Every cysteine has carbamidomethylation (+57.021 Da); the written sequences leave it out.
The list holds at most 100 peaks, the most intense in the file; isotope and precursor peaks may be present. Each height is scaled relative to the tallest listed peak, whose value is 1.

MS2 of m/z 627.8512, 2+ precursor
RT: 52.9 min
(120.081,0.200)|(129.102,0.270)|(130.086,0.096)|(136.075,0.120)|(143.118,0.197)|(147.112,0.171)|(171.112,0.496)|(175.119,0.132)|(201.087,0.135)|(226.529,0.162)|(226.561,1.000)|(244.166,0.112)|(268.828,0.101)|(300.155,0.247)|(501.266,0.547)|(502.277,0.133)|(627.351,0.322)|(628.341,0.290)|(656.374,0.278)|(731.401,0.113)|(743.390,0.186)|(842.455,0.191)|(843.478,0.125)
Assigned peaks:
147.112: y1 +K
501.266: y4 +PEQ
743.390: y6 +EL
842.455: y7 +V
171.112: b2 +VA
300.155: b3 +E
129.102: y1-18
130.086: y1-17
143.118: a2
201.087: AE internal
Peptide matches:
1. VAELVELPEQK (very strong)
PTMs: none
Theoretical neutral mass: 1253.6867 Da
Error: +0.9 ppm
Share of listed intensity explained: 45%
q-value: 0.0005
Measured neutral mass: 1253.688 Da
Order taken from the database: V1-A2, E6-L7, P8-Q10

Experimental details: Sample: Fomitopsis pinicola. Protease for the digest: trypsin. Recorded on Orbitrap Exploris 480.